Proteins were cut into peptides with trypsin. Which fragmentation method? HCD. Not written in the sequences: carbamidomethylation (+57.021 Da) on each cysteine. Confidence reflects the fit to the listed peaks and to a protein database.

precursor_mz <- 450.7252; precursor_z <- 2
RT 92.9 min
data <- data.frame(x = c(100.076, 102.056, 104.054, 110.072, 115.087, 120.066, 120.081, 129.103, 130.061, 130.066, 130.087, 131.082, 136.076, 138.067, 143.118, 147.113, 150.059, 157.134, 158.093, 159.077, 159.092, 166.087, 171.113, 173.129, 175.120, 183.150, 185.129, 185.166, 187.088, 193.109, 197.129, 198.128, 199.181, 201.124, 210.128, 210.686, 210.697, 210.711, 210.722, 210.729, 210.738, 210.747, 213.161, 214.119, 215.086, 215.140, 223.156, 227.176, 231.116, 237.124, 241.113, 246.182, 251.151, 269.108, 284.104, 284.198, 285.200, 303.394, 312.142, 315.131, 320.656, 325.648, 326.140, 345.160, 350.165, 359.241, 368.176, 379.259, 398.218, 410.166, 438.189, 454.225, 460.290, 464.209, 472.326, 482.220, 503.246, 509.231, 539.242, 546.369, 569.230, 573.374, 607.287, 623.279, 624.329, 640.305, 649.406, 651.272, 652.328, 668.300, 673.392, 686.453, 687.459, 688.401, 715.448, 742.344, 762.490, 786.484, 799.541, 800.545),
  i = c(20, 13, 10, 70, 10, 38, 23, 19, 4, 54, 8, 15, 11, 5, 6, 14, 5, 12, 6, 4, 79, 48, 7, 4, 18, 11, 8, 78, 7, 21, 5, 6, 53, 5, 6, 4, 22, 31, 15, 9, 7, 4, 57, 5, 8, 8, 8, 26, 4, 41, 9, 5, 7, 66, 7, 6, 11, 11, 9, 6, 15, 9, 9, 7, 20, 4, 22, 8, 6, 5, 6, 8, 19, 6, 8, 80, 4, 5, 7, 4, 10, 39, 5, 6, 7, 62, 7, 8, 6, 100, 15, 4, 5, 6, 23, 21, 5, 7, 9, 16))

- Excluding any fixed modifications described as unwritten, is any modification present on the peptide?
  None.

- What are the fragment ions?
  120.066: y1 +T
269.108: b2 +HM
368.176: b3 +V
482.220: b4 +N
668.300: b5 +W
102.056: y1-H2O
215.140: y2-H2O
350.165: b3-H2O
464.209: b4-H2O
651.272: b5-NH3
325.648: b5-H2O^2
326.140: b5-NH3^2
241.113: a2
454.225: a4
640.305: a5
345.160: int. MVN
104.054: immonium M
110.072: immonium H
159.092: immonium W

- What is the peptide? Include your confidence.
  {"HMVNWIT": "95%"}